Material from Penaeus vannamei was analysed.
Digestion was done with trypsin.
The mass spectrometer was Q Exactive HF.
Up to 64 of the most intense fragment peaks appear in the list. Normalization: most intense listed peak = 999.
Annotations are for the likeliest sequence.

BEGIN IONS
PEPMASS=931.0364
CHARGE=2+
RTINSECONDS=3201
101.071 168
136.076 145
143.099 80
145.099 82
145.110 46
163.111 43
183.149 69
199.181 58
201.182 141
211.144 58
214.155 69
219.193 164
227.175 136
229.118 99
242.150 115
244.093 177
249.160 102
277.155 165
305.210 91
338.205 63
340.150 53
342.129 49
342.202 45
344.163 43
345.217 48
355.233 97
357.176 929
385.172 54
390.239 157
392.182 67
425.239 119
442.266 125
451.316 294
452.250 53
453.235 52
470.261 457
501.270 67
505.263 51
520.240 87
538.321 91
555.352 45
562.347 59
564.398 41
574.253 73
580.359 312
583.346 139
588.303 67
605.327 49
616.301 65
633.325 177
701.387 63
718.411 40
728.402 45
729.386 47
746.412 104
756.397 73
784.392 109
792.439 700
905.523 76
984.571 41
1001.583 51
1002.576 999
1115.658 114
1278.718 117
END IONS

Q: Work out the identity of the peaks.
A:
ion	m/z
y1	451.316
y2	580.359
y4	792.439
y5	905.523
y6	1002.576
y7	1115.658
y8	1278.718
b2	229.118
b3	357.176
b4	470.261
b5	583.346
b6	746.412
y2-H2O	562.347
y6-H2O	984.571
b3-NH3	340.150
b4-H2O	452.250
b4-NH3	453.235
b6-H2O	728.402
b6-NH3	729.386
a4	442.266
a5	555.352
a6	718.411
int. IP-CO	183.149
int. LI-CO	199.181
int. IP	211.144
int. QL-CO	214.155
int. LI	227.175
int. QL	242.150
int. DQ	244.093
int. IY-CO	249.160
int. IY	277.155
int. PDE	342.129
int. QLI	355.233
int. LIY	390.239
immonium Q	101.071
immonium Y	136.076
whole tag	305.210

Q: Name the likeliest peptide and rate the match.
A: LDQLIYIPLPDEK[+304.2054] 0.99